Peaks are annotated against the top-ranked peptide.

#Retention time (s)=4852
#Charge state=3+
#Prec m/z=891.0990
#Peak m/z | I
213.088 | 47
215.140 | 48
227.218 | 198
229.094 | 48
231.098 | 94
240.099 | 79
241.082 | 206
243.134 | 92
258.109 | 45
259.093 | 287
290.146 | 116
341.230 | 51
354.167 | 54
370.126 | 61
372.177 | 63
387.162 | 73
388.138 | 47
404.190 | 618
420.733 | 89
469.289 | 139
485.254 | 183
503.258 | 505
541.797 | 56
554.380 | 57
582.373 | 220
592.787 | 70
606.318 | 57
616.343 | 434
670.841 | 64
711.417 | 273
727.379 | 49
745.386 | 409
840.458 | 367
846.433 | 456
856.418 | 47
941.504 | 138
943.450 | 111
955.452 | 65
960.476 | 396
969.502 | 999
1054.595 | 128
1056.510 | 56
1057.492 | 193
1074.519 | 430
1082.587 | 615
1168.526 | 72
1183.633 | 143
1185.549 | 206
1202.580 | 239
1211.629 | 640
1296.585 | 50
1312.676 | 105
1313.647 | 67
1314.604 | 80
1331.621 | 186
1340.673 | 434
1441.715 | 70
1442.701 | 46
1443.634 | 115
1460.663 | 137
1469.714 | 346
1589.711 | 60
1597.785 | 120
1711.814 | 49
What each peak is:
m/z 290.146: y2 +DR
m/z 404.190: y3 +N
m/z 503.258: y4 +V
m/z 616.343: y5 +L
m/z 745.386: y6 +E
m/z 846.433: y7 +T
m/z 960.476: y8 +N
m/z 1074.519: y9 +N
m/z 1202.580: y10 +Q
m/z 1331.621: y11 +E
m/z 1460.663: y12 +E
m/z 1589.711: y13 +E
m/z 341.230: b3 +RIA
m/z 469.289: b4 +Q
m/z 582.373: b5 +L
m/z 711.417: b6 +E
m/z 840.458: b7 +E
m/z 420.733: b7^2
m/z 969.502: b8 +E
m/z 485.254: b8^2
m/z 1082.587: b9 +L
m/z 541.797: b9^2
m/z 1211.629: b10 +E
m/z 606.318: b10^2
m/z 1340.673: b11 +E
m/z 670.841: b11^2
m/z 1469.714: b12 +E
m/z 1597.785: b13 +Q
m/z 1711.814: b14 +N
m/z 856.418: b14^2
m/z 387.162: y3-NH3
m/z 727.379: y6-H2O
m/z 943.450: y8-NH3
m/z 1056.510: y9-H2O
m/z 1057.492: y9-NH3
m/z 1185.549: y10-NH3
m/z 592.787: y10-H2O^2
m/z 1314.604: y11-NH3
m/z 1443.634: y12-NH3
m/z 955.452: b16-NH3^2
m/z 554.380: a5
m/z 941.504: a8
m/z 1054.595: a9
m/z 1183.633: a10
m/z 1312.676: a11
m/z 1441.715: a12
m/z 213.088: TE-H2O internal
m/z 215.140: LE-CO internal
m/z 229.094: NN internal
m/z 231.098: TE internal
m/z 240.099: EQ-H2O internal
m/z 241.082: EE-H2O internal
m/z 243.134: LE internal
m/z 258.109: EQ internal
m/z 259.093: EE internal
m/z 354.167: LEE-H2O internal
m/z 370.126: EEE-H2O internal
m/z 372.177: LEE internal
m/z 388.138: EEE internal
Sequences that fit:
1) RIAQLEEELEEEQNNTELVNDR (secure, 99%)
PTMs: none
Error: +0.7 ppm
Bond coverage: 18 of 21
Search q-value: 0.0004
Source protein: Myosin-9 isoform X1 (myh9b, A0AC58J082)
Measured neutral mass: 2670.275 Da
Peptide ends: one end was not made by the enzyme
Order not fixed by the main ion series: R1-A3, D21-R22

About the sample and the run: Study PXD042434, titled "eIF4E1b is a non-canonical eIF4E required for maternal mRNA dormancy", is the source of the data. organism=Danio rerio. Proteins were cut into peptides with trypsin. Method used for fragmentation: HCD.